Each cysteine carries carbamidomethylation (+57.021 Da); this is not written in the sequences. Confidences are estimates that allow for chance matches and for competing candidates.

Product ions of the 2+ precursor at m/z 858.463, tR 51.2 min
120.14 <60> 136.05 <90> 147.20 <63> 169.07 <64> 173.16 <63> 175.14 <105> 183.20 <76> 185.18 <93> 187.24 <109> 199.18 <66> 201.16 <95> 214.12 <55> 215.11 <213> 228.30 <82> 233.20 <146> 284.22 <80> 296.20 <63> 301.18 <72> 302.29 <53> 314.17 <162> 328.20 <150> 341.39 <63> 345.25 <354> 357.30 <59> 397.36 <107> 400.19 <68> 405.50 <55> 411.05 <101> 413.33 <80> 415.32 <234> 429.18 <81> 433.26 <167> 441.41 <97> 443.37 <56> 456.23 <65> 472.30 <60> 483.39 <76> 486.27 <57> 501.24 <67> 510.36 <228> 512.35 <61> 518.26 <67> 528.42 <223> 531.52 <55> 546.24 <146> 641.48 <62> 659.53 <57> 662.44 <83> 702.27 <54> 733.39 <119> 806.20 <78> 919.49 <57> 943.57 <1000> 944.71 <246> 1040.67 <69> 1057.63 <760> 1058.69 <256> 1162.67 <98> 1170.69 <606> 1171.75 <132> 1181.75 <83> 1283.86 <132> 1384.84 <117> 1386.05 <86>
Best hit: MTVTLINPIAMADGLR
Match probability: 0.99
PTMs: none
Intensity explained: 67%
Bond coverage: 11 of 15
Observed mass: 1714.911 Da
Labelled peaks: {"y1": 175.14, "y3": 345.25, "y5": 531.52, "y6": 662.44, "y7": 733.39, "y9": 943.57, "y9(2+)": 472.30, "y10": 1057.63, "y11": 1170.69, "y12": 1283.86, "y13": 1384.84, "b2": 233.20, "b4": 433.26, "b5": 546.24, "b6": 659.53, "y3-NH3": 328.20, "y4-NH3": 443.37, "y10-NH3": 1040.67, "b2-H2O": 215.11, "b3-H2O": 314.17, "b4-H2O": 415.32, "b5-H2O": 528.42, "b6-H2O": 641.48, "a5": 518.26, "y9 13C": 944.71, "y10 13C": 1058.69, "y11 13C": 1171.75}

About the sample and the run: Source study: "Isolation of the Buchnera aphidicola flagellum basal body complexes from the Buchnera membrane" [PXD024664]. Sampled organism(s): Buchnera aphidicola str. APS (Acyrthosiphon pisum). The digesting enzyme was trypsin. Spectra from Orbitrap Fusion. Expect fragment mass errors of up to 0.5 m/z.